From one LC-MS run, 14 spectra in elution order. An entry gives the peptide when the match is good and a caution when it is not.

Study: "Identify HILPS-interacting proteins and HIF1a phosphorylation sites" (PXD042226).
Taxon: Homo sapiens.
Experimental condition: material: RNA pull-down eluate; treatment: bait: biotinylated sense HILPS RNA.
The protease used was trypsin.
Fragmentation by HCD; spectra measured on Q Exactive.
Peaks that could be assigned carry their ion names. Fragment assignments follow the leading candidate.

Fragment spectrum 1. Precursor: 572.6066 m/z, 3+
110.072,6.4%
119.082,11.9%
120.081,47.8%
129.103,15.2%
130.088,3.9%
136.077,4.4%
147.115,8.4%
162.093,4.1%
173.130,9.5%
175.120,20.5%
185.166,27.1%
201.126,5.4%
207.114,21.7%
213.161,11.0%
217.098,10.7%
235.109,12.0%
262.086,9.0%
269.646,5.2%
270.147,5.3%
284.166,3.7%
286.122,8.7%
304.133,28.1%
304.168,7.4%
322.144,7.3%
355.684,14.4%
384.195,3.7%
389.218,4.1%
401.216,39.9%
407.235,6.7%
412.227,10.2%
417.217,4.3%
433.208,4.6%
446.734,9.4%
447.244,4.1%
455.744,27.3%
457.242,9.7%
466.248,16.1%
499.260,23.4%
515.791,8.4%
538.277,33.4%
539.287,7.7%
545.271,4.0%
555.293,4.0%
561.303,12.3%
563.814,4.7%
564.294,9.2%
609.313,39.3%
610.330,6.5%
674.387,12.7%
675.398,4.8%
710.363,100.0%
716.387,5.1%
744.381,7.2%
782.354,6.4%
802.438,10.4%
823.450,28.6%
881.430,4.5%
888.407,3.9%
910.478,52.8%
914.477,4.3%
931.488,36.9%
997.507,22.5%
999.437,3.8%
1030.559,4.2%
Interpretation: none found

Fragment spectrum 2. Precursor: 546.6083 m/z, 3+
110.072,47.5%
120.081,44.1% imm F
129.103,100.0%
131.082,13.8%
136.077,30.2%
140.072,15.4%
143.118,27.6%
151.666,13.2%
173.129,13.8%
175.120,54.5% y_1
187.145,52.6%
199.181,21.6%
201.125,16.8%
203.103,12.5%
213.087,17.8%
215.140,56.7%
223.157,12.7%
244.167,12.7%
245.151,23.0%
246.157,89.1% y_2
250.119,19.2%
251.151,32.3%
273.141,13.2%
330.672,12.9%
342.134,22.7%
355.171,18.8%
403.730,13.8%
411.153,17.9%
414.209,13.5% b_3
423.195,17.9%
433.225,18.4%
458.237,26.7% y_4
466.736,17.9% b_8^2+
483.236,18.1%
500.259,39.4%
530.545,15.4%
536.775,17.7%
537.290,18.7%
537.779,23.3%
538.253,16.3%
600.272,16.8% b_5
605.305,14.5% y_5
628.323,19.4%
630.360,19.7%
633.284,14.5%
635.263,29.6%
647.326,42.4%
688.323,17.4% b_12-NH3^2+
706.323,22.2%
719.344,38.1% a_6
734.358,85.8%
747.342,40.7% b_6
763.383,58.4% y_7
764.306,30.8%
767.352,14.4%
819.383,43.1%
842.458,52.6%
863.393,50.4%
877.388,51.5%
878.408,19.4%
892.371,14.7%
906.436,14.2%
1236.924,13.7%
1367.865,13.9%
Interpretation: RQ[Deamidated]QEGFKGTFPDAR
Confidence: 55%
Other contenders: RQQ[Deamidated]EGFKGTFPDAR (40%)

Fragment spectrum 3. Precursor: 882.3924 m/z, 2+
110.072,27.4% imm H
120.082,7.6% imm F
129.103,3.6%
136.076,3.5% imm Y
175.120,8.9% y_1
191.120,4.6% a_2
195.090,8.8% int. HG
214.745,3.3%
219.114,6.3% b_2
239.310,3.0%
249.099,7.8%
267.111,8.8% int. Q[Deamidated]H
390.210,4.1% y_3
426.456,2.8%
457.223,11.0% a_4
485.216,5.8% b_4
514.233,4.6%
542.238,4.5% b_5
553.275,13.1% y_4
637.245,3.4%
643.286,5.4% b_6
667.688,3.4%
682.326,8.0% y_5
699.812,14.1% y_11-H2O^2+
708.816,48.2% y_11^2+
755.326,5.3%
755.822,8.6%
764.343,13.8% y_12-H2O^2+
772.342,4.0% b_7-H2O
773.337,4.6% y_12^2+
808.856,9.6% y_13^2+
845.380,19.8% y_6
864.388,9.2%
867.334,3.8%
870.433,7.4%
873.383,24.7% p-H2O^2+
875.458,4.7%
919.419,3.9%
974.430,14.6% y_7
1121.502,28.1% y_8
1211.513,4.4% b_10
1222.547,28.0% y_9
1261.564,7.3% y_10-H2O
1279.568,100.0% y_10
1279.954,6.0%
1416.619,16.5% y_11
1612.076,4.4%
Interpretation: FAQ[Deamidated]HGTFEYEYSQR
Confidence: 99%
Other contenders: -
Monoisotopic mass: 1762.7587 Da; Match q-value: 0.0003

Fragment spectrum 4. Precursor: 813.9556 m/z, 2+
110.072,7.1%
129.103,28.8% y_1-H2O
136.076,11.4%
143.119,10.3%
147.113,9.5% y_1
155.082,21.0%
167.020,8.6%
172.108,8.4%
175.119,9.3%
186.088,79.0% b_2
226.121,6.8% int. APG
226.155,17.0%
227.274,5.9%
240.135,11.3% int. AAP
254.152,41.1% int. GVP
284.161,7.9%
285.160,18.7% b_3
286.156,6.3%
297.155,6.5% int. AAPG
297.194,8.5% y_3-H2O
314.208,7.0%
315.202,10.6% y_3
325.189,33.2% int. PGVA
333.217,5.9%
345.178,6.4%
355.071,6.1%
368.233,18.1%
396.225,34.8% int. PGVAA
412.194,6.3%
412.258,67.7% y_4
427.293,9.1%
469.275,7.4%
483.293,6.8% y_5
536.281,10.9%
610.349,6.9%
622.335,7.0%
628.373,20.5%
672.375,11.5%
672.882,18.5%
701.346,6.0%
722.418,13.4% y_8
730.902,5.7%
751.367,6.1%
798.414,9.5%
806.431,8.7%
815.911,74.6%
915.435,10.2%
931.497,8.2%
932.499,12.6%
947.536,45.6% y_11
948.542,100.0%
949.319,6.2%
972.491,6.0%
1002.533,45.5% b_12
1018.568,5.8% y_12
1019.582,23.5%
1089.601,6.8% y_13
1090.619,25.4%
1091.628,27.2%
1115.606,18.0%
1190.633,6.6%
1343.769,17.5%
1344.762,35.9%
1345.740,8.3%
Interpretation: [Carbamidomethyl]-AGVPGVAAPGAPAAAPPAK
Confidence: 70%
Other contenders: -

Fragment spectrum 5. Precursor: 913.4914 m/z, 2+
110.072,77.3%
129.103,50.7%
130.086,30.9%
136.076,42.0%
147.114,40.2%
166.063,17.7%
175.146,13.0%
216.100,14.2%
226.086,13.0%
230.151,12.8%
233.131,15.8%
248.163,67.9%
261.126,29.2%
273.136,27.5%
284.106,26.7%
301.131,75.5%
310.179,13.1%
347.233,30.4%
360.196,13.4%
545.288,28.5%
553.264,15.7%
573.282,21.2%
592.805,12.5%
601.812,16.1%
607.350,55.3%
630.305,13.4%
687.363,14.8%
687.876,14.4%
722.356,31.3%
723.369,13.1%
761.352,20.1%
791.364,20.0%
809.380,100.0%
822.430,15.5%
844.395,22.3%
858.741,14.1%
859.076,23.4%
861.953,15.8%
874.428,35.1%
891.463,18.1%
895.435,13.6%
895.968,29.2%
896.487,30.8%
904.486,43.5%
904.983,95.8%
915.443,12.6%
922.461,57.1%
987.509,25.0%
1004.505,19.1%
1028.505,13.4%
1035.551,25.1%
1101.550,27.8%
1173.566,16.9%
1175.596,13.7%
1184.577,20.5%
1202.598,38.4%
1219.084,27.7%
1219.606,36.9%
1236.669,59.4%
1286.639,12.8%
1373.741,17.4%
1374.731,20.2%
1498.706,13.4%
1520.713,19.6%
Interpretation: none found

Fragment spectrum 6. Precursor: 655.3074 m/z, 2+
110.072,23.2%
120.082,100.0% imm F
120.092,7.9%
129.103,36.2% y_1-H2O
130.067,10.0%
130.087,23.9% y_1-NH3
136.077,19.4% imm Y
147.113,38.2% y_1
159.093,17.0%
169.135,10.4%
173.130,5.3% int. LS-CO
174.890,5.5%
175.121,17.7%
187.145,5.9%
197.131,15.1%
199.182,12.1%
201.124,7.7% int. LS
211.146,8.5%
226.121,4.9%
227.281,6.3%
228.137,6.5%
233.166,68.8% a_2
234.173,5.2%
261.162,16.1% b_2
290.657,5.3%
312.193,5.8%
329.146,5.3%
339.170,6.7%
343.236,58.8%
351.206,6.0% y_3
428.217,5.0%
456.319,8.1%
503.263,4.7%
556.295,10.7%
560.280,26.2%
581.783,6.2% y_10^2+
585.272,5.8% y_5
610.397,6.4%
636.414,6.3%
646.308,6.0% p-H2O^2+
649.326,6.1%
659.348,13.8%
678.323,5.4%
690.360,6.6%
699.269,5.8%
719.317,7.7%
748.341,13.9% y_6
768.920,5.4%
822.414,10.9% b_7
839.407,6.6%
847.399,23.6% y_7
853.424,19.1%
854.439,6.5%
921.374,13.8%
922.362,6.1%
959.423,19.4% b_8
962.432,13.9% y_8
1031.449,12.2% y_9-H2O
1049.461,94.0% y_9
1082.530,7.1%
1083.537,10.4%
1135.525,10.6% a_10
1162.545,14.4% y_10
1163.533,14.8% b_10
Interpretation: FLSDVYPDGFK with a sodium ion in place of a proton (+21.982 Da); the site is not settled
Confidence: 90%
Other contenders: -

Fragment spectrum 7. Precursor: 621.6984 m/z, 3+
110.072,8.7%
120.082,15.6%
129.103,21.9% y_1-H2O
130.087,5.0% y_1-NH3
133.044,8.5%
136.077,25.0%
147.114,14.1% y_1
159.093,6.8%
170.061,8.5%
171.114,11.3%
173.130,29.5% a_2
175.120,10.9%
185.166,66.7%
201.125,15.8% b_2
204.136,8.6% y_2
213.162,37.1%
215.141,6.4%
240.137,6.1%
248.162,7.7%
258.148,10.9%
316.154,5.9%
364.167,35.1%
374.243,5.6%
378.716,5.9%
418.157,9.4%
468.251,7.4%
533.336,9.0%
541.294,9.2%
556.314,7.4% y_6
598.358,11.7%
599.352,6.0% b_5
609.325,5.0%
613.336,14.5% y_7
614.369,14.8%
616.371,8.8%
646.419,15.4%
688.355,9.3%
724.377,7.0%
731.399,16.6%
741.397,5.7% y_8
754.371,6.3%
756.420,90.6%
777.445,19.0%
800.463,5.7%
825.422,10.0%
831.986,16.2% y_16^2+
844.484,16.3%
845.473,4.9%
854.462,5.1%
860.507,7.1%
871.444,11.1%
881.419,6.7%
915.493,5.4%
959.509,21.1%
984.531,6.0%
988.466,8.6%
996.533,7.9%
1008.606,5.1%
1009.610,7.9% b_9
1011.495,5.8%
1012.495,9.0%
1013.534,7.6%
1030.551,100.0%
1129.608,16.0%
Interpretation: TVLQ[Deamidated]RPLSLIQGPPGTGK
Confidence: 85%
Other contenders: -
Monoisotopic mass: 1862.0625 Da; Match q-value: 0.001

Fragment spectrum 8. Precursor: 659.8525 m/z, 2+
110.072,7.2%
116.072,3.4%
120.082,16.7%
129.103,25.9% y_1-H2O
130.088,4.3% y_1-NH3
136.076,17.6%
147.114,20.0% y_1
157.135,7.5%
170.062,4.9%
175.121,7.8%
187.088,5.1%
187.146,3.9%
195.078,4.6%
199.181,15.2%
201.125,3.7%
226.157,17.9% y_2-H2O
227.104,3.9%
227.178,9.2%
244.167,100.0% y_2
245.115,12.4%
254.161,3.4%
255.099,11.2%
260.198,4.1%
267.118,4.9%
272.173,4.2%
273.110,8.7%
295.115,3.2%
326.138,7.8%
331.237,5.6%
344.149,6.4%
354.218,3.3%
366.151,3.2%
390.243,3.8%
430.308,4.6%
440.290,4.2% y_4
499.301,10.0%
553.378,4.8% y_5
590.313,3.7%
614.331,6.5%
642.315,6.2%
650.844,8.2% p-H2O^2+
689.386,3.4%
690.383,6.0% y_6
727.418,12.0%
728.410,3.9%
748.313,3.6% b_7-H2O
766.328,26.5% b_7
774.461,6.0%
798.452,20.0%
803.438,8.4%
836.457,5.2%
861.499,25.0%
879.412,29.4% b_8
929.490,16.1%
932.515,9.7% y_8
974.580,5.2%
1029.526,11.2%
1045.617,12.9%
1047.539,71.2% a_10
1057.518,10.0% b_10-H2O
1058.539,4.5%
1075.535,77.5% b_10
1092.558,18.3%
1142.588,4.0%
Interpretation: EGSIEIDIPVPK + a sodium ion in place of a proton (+21.982 Da) (site open)
Confidence: 90%
Other contenders: -

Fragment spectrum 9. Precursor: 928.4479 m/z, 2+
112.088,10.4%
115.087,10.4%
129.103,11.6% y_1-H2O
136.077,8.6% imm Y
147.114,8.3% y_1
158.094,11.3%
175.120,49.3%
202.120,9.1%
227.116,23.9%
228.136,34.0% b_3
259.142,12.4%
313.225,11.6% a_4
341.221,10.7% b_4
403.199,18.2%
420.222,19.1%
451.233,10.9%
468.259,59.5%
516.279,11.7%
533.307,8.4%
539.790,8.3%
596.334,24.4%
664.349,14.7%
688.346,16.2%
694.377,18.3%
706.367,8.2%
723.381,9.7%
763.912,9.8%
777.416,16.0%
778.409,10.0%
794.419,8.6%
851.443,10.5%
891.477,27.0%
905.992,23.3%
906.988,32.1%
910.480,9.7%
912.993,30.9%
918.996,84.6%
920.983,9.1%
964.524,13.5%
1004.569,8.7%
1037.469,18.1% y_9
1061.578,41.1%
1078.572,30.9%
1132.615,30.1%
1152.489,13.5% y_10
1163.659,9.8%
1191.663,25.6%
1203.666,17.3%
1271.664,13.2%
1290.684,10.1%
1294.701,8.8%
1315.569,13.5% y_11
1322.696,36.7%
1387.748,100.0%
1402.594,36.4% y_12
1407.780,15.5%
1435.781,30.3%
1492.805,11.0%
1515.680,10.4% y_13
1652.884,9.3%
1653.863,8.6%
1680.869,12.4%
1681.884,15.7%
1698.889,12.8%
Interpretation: GGLLLSYDGSSYTTYMK
Confidence: 90%
Other contenders: -
Monoisotopic mass: 1854.8710 Da; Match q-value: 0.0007; Cleavage: one end was not made by the enzyme

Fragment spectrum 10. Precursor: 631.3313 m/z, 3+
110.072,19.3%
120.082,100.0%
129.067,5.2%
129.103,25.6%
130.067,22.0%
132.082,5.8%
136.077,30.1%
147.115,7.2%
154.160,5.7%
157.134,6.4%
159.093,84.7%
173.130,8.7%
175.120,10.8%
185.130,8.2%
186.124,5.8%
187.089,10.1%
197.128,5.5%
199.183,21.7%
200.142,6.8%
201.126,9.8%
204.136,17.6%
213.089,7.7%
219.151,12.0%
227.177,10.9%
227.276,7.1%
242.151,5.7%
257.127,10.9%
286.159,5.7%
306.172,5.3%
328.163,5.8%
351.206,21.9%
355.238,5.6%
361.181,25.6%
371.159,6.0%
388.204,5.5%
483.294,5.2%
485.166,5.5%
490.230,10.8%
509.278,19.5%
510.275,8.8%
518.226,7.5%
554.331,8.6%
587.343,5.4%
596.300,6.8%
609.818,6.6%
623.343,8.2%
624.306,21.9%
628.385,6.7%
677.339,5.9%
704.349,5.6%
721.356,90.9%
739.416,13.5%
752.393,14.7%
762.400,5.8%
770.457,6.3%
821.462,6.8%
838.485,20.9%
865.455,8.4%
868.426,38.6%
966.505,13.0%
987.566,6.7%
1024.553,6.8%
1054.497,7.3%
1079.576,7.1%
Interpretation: no reliable match

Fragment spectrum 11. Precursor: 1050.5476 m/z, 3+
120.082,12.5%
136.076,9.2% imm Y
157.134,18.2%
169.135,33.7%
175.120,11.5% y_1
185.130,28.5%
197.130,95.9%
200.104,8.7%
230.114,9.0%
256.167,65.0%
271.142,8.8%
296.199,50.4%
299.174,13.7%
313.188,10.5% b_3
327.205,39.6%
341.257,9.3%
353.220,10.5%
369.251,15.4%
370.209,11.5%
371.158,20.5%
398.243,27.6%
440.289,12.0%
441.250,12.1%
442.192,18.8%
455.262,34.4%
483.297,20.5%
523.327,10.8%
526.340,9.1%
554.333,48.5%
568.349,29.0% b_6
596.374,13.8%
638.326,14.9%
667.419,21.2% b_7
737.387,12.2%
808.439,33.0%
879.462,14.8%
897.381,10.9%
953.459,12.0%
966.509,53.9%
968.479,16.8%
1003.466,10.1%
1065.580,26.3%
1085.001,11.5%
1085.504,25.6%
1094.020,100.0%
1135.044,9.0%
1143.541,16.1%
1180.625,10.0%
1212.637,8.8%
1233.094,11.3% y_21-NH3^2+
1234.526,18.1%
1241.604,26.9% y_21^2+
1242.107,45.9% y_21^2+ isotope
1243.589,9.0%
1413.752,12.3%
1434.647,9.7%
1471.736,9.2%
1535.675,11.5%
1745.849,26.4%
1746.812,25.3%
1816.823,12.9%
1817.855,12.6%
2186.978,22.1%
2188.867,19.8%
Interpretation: KPSIAAVVGSMDAHPNRYC[Carbamidomethyl]ATVRVQQHR picked at isotope +1
Confidence: 60%
Other contenders: -

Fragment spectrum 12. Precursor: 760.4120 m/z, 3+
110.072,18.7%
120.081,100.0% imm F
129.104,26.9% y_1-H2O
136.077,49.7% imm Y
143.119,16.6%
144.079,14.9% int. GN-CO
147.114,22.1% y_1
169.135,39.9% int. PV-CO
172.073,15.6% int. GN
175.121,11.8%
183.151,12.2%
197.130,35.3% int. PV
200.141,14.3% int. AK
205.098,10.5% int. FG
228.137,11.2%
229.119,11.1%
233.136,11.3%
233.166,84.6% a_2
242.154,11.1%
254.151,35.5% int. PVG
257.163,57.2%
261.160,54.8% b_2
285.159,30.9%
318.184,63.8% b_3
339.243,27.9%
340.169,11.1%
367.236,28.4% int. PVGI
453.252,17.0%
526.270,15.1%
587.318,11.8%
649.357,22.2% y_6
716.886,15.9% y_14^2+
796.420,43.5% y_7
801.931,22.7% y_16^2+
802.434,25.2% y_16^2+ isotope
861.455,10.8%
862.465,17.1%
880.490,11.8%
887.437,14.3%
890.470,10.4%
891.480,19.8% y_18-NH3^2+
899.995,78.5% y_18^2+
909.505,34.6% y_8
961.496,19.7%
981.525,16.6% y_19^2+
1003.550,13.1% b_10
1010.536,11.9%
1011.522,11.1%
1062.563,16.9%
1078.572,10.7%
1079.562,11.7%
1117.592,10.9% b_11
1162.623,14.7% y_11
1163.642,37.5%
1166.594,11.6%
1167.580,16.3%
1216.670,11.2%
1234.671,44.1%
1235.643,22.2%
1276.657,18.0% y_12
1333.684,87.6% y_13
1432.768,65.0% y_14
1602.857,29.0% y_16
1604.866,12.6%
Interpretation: IFGYPVGIVGNN[Ammonia-loss]GVLFSESAKK
Confidence: 50%
Other contenders: IFGYPVGIVGN[Ammonia-loss]NGVLFSESAKK (25%)

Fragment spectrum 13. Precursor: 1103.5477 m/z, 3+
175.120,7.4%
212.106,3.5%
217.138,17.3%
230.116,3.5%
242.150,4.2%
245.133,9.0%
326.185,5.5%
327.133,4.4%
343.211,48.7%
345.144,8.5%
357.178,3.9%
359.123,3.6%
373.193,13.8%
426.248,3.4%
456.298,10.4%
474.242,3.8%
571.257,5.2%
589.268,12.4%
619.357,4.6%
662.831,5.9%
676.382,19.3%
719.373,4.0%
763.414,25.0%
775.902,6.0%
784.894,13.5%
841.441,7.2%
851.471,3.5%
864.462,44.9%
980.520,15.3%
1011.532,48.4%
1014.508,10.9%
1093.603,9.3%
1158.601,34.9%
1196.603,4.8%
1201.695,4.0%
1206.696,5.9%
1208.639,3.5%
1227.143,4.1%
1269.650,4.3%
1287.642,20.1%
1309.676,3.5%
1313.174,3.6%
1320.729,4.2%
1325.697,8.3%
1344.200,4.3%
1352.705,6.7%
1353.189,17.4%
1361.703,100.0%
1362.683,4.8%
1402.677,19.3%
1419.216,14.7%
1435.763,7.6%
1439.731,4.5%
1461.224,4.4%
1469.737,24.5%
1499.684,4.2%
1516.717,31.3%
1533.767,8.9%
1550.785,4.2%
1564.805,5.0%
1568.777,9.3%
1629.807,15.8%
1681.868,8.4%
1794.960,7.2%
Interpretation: no confident match

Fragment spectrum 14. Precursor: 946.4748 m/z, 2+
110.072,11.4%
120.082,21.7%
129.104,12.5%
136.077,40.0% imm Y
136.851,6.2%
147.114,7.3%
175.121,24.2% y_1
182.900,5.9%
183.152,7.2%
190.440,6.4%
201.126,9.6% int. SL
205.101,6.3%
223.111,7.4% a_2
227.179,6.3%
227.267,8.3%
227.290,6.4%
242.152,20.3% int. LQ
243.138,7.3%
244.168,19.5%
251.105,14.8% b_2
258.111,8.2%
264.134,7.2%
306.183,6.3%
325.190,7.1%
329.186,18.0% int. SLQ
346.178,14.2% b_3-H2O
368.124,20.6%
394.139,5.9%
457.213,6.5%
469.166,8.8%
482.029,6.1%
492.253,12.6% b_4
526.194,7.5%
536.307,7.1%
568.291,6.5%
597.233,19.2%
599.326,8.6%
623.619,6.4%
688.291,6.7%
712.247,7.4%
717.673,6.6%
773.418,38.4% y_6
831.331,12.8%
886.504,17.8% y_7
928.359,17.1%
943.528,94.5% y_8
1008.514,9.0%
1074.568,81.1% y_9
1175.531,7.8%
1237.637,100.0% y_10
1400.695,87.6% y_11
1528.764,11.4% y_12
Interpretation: YSLQYYMGLAEE[Carbamidomethyl]LVR
Confidence: 35%
Other contenders: YSLQYYMGLAE[Carbamidomethyl]ELVR (35%)